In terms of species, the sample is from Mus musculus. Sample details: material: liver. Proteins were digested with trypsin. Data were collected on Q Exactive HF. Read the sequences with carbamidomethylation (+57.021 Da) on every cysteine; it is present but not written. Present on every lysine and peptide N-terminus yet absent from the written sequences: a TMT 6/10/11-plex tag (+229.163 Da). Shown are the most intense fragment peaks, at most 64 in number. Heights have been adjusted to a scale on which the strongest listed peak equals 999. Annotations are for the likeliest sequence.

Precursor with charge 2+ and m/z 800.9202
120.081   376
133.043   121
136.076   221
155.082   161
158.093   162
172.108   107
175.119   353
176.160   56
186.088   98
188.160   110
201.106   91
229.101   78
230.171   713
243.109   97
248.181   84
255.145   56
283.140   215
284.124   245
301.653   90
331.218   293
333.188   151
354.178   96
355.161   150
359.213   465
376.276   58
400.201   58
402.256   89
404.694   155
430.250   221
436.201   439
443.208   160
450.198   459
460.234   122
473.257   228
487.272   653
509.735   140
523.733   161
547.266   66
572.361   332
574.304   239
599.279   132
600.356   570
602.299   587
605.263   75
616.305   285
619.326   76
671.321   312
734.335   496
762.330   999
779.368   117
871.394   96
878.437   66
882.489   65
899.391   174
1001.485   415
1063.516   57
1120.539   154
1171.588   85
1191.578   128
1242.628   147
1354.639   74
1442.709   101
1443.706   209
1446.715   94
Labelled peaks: y(1)-NH3 158.093 | y(1) 175.119 | tag ion 230.171 | PGQ internal 283.140 | a(1) 331.218 | PGQA internal 354.178 | b(1) 359.213 | a(2) 402.256 | b(2) 430.250 | y(4)-NH3 443.208 | y(4) 460.234 | b(3) 487.272 | y(5) 547.266 | a(4) 572.361 | b(4) 600.356 | b(7) 882.489 | y(10) 1001.485 | y(12) 1171.588 | y(13) 1242.628
Candidates:
- EAGLPGQATSPMGR (99%)
Mods: only the fixed ones
Formula: C64[13C]4H114N19[15N]O22S
Cleavages seen: 8 of 13
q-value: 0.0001
Organism: Mus musculus
Precursor neutral mass: 1599.826 Da
Order not shown by the fragments: P5-Q7, A8-T9, P11-G13